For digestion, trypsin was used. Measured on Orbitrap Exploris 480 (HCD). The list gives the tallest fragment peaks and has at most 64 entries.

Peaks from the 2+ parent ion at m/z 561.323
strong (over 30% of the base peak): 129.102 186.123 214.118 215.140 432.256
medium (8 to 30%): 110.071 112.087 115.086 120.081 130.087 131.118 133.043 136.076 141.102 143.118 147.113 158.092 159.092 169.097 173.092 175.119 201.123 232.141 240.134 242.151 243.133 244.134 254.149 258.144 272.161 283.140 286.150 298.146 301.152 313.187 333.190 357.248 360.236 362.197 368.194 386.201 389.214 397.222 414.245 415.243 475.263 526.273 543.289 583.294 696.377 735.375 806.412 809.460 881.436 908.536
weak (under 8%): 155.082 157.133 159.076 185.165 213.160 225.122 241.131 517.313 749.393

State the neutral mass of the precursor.
The value is 1120.631 Da, the product of (m/z − 1.00728) and 2.

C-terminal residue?
Lysine (K)

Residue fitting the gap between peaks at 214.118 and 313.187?
For a gap of 99.069, the match is valine (V), with residue mass 99.068.

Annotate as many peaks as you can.
147.113 -> y1 | 389.214 -> y5 | 526.273 -> y6 | 583.294 -> y7 | 696.377 -> y8 | 809.460 -> y9 | 908.536 -> y10 | 214.118 -> b2 | 313.187 -> b3 | 129.102 -> y1-H2O | 130.087 -> y1-NH3 | 258.144 -> y3-NH3 | 186.123 -> a2 | 110.071 -> imm H

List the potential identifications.
#1 NVVLLGHGGAGK [99%]